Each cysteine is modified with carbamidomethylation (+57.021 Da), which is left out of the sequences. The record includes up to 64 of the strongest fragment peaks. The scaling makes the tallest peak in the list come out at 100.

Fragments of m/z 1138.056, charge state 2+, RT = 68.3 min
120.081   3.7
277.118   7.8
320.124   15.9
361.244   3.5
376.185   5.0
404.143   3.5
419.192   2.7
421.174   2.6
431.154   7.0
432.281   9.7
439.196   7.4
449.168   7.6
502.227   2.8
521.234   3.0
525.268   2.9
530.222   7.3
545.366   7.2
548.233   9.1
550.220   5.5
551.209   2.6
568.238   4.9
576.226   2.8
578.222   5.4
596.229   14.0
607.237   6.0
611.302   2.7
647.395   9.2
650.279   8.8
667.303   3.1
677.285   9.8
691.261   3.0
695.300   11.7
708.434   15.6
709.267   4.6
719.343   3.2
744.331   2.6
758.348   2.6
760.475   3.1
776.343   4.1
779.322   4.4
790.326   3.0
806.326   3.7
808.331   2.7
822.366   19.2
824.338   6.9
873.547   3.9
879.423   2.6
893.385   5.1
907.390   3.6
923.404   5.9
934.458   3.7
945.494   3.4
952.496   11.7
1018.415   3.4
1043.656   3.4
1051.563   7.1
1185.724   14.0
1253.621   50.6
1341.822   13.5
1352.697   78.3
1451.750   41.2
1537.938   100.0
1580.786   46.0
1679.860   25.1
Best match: FGDFEVEVVDSVEDYLATLK
ID confidence: 0.95
Other possibilities: n/a
Calculated monoisotopic mass: 2274.0944 Da; Intensity explained: 58%; Backbone bonds with an ion: 12 of 19; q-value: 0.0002; Order not shown by the fragments: F1-D3, F4-E5, D10-S11, E13-D14, T18-K20
Ion assignments:
361.244,y3
432.281,y4
545.366,y5
708.434,y6
952.496,y8
1051.563,y9
1253.621,y11
1352.697,y12
1451.750,y13
1580.786,y14
1679.860,y15
320.124,b3
596.229,b5
695.300,b6
824.338,b7
923.404,b8
578.222,b5-18
677.285,b6-18
806.326,b7-18
568.238,a5
667.303,a6
277.118,internal FE
376.185,internal FEV
449.168,internal GDFE
120.081,imm(F)

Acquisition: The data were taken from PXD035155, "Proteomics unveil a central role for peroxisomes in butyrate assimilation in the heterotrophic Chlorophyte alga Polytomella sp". The sample originates from Polytomella sp. SAG 198.80. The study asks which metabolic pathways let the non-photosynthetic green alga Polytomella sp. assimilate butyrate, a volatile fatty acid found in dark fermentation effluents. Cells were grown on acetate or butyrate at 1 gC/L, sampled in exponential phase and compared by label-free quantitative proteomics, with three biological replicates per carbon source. The sample: strain: SAG 198.80; material: cells; medium: HBP medium with butyrate (1 gC/L); time: exponential growth phase. Protein cleavage by trypsin. Mass spectrometer used: Q Exactive HF.